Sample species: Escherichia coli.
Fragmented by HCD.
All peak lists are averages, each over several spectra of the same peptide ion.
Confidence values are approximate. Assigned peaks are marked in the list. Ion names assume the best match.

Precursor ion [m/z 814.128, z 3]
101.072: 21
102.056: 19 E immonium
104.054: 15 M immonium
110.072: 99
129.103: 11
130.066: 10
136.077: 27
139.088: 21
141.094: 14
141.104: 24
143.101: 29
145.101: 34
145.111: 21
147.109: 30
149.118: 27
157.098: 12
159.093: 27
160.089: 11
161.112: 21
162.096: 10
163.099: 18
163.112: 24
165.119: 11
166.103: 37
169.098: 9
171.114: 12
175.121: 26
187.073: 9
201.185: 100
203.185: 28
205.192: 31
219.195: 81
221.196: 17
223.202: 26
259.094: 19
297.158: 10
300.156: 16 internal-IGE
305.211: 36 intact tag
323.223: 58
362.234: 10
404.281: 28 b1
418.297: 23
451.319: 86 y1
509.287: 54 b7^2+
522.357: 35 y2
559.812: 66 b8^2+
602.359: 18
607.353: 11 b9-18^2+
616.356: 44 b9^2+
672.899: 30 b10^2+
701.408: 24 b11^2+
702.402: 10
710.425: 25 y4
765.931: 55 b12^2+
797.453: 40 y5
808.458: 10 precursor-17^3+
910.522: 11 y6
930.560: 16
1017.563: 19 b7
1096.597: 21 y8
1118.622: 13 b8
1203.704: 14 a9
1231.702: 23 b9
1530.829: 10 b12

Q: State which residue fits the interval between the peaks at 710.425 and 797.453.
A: A gap of 87.028 fits serine (S), residue mass 87.032.

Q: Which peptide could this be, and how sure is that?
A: (itraq8)-VSRPSADTIIGELSGMAK(itraq8)
Match probability: 99%